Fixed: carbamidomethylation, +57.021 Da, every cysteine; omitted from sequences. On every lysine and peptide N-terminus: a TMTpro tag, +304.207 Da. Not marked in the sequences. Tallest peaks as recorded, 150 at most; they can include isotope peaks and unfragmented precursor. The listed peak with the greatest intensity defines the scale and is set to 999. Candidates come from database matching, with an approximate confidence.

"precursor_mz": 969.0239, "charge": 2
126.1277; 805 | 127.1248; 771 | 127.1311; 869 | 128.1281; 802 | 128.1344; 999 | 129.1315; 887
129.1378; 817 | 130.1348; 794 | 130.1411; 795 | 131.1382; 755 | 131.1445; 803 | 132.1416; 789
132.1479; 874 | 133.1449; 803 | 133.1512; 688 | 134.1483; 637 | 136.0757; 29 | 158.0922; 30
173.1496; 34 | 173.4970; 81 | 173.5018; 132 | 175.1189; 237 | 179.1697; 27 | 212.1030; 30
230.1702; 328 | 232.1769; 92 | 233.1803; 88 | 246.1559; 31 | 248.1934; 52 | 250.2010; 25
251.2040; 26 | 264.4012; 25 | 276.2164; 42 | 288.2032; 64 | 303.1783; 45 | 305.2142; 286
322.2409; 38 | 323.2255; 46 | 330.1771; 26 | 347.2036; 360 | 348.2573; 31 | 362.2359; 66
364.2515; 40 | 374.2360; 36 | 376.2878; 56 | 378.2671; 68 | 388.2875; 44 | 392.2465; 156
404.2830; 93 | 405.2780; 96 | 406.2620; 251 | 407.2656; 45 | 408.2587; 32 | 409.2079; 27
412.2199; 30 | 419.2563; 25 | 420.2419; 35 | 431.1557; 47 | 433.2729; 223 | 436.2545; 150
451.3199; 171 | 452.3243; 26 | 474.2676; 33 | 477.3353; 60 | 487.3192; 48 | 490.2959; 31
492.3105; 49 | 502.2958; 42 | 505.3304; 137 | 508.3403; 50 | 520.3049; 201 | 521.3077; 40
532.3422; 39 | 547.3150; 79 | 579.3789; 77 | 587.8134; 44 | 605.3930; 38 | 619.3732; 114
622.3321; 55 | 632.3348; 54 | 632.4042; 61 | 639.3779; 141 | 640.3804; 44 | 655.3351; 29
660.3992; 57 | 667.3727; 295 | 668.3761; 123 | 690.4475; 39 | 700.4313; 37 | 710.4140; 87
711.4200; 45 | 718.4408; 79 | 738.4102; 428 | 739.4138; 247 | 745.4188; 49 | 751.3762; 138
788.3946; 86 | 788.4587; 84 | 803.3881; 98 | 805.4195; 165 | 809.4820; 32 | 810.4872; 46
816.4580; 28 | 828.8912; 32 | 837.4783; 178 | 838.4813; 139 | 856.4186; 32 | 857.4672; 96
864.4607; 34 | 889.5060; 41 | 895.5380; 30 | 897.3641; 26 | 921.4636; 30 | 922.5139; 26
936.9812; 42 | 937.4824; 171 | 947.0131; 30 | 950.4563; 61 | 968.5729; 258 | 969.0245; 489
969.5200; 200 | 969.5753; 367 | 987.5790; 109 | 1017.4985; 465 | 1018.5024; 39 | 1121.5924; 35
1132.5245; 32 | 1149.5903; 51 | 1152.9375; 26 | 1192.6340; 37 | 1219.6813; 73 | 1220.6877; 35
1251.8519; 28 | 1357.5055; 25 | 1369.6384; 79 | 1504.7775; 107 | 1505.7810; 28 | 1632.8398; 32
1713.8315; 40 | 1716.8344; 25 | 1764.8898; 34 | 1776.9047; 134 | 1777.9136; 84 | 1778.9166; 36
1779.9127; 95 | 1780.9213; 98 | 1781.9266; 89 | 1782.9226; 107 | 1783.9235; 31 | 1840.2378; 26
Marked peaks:
reporter	128.1344
reporter	129.1315
reporter	132.1479
reporter	127.1311
reporter	129.1378
reporter	126.1277
reporter	131.1445
reporter	133.1449
reporter	128.1281
reporter	130.1411
reporter	130.1348
reporter	132.1416
reporter	127.1248
reporter	131.1382
reporter	133.1512
reporter	134.1483
precursor²⁺	969.0245
y3	347.2036
tag ion	305.2142
y1	175.1189
b1	433.2729
precursor²⁺+i	969.5200
y15	1504.7775
a1	405.2780
b5	788.4587
b3	547.3150
a4	632.4042
b4	660.3992
y6	632.3348
y11	1149.5903
y7	745.4188
b6	889.5060
b9	1192.6340
b8	1121.5924
y2	246.1559
b2	490.2959
y1-NH3	158.0922
y8	816.4580
y15+i	1505.7810
y3-NH3	330.1771
Assignment: QGGLQTMTALGIDTAR
Posterior probability: 99%
Molecular formula: C75[13C]7H142N22[15N]2O27S
Monoisotopic mass: 1936.0373 Da
Precursor error: -2.1 ppm
Share of listed intensity explained: 63%
Bonds covered: 12 of 15
From protein: Integrin alpha-1 (Itga1, P18614)
Organism: Rattus norvegicus
Observed mass: 1936.033 Da
Residues the ladder does not order: M7-T8, G11-D13

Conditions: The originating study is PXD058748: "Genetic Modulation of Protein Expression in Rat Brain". organism=Rattus norvegicus. Conditions of this sample: material: whole brain. Protease: trypsin. The fragmentation method was HCD, and the measurements were made on Orbitrap Fusion.